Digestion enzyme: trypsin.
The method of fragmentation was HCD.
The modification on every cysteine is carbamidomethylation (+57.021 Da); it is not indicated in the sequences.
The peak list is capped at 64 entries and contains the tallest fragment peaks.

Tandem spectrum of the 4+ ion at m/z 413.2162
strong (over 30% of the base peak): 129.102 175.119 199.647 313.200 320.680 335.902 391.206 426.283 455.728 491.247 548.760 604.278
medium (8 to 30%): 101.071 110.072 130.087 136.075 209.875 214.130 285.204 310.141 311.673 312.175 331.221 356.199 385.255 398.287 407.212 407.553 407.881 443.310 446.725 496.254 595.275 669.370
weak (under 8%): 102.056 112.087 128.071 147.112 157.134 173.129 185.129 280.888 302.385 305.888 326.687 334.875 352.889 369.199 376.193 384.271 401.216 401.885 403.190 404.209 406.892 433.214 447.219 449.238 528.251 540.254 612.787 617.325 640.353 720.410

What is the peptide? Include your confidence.
GRVIQDAEERPHSR
Confidence: 99%

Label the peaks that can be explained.
101.071 [immonium Q], 102.056 [immonium E], 110.072 [immonium H], 112.087 [immonium R-NH3], 175.119 [y1], 214.130 [b2], 285.204 [a3], 313.200 [b3], 326.687 [y5²⁺], 391.206 [y6²⁺], 398.287 [a4], 426.283 [b4], 446.725 [y7-H2O²⁺], 447.219 [y7-NH3²⁺], 455.728 [y7²⁺], 491.247 [y8²⁺], 548.760 [y9²⁺], 604.278 [y10-NH3²⁺], 612.787 [y10²⁺], 617.325 [b11-H2O²⁺], 669.370 [b6]

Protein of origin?
Serine/threonine-protein kinase PLK4 (PLK4, O00444), residues 358 to 371.